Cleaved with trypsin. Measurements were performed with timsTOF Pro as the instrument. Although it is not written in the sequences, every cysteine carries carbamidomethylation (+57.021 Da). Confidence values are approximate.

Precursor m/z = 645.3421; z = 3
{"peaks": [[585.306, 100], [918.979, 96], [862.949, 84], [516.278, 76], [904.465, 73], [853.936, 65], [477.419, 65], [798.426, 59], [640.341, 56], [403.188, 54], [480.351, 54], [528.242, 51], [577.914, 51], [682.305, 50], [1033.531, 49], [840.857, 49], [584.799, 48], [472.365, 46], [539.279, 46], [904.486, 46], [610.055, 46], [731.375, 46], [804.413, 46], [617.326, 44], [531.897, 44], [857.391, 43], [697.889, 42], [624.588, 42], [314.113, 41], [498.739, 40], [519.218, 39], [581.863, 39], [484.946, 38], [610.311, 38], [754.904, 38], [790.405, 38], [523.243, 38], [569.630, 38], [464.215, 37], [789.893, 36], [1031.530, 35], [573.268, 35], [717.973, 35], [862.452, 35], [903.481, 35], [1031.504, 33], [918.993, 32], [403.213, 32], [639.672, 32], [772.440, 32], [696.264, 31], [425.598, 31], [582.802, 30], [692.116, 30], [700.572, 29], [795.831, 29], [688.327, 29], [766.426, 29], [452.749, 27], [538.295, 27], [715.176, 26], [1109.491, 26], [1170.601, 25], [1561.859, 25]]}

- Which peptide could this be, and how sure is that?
  PLQSNLLHQMGLQLWR (99%)

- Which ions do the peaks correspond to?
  {"y4-NH3": 585.306, "b9++": 516.278, "y14-NH3++": 853.936, "y13++": 798.426, "y9++": 584.799, "y11++": 697.889, "b11++": 610.311, "y12++": 754.904, "b5-NH3": 523.243, "y13-NH3++": 789.893, "y8": 1031.530, "y14++": 862.452, "y7": 903.481, "y15++": 918.993, "precursor-NH3+++": 639.672, "y6": 772.440, "b7": 766.426}

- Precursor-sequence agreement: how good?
  The error is -16.1 ppm relative to the theoretical m/z of 645.3525.